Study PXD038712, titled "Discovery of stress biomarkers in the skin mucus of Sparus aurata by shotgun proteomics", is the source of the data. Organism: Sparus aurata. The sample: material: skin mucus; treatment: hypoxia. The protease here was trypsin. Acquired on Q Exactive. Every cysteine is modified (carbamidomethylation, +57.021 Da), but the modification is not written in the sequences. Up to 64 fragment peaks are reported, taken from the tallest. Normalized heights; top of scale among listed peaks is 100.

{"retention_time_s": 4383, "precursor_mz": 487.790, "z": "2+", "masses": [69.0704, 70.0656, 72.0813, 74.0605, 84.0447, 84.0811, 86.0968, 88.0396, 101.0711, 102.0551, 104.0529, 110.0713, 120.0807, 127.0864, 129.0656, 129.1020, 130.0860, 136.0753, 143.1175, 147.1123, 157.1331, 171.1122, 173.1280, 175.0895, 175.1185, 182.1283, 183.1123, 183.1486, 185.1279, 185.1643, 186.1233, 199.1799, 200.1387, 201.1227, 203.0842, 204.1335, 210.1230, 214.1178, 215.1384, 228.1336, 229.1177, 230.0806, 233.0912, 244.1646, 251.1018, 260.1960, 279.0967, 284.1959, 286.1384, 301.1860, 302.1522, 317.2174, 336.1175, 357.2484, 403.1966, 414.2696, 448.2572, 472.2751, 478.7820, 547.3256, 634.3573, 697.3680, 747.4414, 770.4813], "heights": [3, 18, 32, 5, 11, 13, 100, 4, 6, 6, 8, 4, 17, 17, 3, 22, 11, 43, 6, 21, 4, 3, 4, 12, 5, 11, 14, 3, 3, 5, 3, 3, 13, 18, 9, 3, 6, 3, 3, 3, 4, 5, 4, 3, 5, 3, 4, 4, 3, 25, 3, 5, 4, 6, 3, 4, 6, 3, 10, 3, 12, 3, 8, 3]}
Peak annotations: 147.1123 y1 +K, 260.1960 y2 +I, 317.2174 y3 +G, 448.2572 y4 +M, 547.3256 y5 +V, 634.3573 y6 +S, 747.4414 y7 +I, 228.1336 b2 +QV, 129.1020 y1-H2O, 130.0860 y1-NH3, 210.1230 b2-H2O, 697.3680 b7-H2O, 101.0711 a1, 200.1387 a2, 478.7820 precursor-H2O 2+, 143.1175 GI-CO internal, 171.1122 GI internal, 173.1280 IS-CO internal, 183.1123 IS-H2O internal, 201.1227 IS internal, 302.1522 MGI internal, 72.0813 immonium V, 84.0447 immonium Q-NH3, 84.0811 immonium K-NH3, 86.0968 immonium L/I, 104.0529 immonium M
Putative IDs:
  QVISVMGIK: almost certain, 99%
Modified residues: none